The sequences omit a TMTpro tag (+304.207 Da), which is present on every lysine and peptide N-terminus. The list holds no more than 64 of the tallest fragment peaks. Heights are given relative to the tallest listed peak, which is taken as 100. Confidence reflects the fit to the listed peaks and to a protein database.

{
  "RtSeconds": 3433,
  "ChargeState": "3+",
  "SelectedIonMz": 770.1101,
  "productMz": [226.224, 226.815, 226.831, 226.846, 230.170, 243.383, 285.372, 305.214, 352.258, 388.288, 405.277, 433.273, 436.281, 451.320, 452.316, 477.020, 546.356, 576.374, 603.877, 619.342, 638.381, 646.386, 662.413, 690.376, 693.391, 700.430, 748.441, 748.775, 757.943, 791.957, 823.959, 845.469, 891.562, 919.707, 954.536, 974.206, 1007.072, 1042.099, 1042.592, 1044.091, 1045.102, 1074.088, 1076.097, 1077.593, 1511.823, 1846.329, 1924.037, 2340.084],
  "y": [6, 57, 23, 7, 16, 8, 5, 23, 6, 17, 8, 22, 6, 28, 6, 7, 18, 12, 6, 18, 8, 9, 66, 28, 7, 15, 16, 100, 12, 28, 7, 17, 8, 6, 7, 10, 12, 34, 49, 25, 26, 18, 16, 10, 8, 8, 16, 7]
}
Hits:
1. QLM(ox)TDFTGKPNK - confident
Modifications: oxidation on M3 | Mass error: +0.3 ppm | Explained intensity: 38% | Bonds covered: 8 of 11 | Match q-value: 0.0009 | Source protein: S1/P1 Nuclease (Bd0441, Q6MQM4) | Taxon: Bdellovibrio bacteriovorus | Neutral mass: 2307.308 Da | Stretches of unproven order: F6-T7, G8-K9, P10-N11
Interpreted peaks:
m/z 305.214: tag ion
m/z 405.277: a1
m/z 433.273: b1
m/z 451.320: y1
m/z 546.356: b2
m/z 576.374: y5²⁺
m/z 662.413: y3
m/z 693.391: b3
m/z 700.430: y7²⁺
m/z 748.775: parent-CH4SO³⁺
m/z 757.943: y8²⁺
m/z 823.959: b9²⁺
m/z 845.469: b5-CH4SO

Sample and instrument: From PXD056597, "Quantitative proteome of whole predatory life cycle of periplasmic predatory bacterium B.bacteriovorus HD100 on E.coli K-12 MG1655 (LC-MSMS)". Sample species: Bdellovibrio bacteriovorus HD100. Conditions of this sample: strain: HD100 and K-12 MG1655; material: cell pellet; genotype: wild type; medium: Ca/HEPES buffer. Digest: trypsin. Acquired on Orbitrap Fusion Lumos.